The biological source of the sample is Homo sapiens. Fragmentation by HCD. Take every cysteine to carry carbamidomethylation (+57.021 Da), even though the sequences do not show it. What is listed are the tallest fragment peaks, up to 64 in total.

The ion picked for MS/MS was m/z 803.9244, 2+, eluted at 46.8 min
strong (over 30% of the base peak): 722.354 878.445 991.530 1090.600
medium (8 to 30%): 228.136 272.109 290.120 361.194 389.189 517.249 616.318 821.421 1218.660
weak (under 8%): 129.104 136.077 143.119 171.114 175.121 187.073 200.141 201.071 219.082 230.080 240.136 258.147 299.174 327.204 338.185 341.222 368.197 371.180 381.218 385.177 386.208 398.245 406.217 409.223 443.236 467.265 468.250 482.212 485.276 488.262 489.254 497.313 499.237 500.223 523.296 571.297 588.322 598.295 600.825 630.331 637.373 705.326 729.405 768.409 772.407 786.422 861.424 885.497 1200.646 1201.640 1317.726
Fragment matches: y1 (175.121); y2 (338.185); y3 (409.223); y6 (722.354); y7 (821.421); y8 (878.445); y9 (991.530); y10 (1090.600); y11 (1218.660); y12 (1317.726); b2 (219.082); b3 (290.120); b4 (389.189); b5 (517.249); b6 (616.318); b7 (729.405); b8 (786.422); b9 (885.497); y6-17 (705.326); y8-17 (861.424); y11-18 (1200.646); y11-17 (1201.640); y11-18^2+ (600.825); b2-18 (201.071); b3-18 (272.109); b4-18 (371.180); b5-18 (499.237); b5-17 (500.223); b8-18 (768.409); a4 (361.194); a5 (489.254); a6 (588.322); int. AV-28 (143.119); int. AV (171.114); int. VQ-28 (200.141); int. VQ (228.136); int. SAV-18 (240.136); int. SAV (258.147); int. AVQ (299.174); int. VQV (327.204); int. QVL (341.222); int. PSEA (385.177); int. SAVQ (386.208); int. AVQV (398.245); imm(Y) (136.077)
Matches:
1. MSAVQVLGVPSEAYR (very high, 99%)
PTMs: none | Formula: C70H115N19O22S | Theoretical neutral mass: 1605.8185 Da | Bond coverage: 11 of 14 | Protein: Sodium/iodide cotransporter (SLC5A5, Q92911) | Residues: 68-82 | Taxon: Homo sapiens | Residues the ladder does not order: M1-S2, P10-E12